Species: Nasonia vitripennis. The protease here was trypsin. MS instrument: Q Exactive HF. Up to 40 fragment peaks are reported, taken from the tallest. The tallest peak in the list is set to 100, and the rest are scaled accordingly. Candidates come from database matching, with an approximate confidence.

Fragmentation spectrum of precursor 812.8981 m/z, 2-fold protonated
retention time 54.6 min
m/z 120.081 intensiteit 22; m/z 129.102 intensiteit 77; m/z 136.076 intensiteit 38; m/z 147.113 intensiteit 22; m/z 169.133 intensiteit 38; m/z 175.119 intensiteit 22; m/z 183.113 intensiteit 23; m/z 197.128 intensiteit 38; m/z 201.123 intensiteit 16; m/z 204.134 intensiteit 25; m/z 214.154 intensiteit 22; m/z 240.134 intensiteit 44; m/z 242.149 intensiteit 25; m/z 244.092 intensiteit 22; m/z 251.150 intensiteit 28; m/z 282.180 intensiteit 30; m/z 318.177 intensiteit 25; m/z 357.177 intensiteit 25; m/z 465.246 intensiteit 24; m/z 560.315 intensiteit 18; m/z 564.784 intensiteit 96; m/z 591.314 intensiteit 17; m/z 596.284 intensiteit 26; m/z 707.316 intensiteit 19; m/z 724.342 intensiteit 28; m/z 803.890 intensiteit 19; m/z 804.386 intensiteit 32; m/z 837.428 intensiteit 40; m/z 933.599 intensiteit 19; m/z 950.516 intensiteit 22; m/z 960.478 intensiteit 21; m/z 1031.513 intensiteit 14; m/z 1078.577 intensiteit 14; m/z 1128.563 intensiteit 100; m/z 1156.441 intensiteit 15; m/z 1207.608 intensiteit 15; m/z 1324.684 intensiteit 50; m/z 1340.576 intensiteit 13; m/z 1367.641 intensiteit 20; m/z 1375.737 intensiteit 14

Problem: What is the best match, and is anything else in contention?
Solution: EKC[Carbamidomethyl]EQIIQMFNGK
Certainty: 0.99

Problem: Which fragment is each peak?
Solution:
147.11: y1+
204.13: y2+
318.18: y3+
465.25: y4+
596.28: y5+
724.34: y6+
837.43: y7+
950.52: y8+
1078.58: y9+
1207.61: y10+
1367.64: y11+
129.10: y1-H2O+
707.32: y6-NH3+
240.13: b2-H2O+
803.89: precursor-H2O++
804.39: precursor-NH3++
120.08: imm(F)
Another precursor seems to contribute: VTVPVPAGVEDGQTVR [z=2] - y1+ 175.12, b2+ 201.12, y5+ 560.32, y9+ 960.48, y10+ 1031.51, y11+ 1128.56, y13+ 1324.68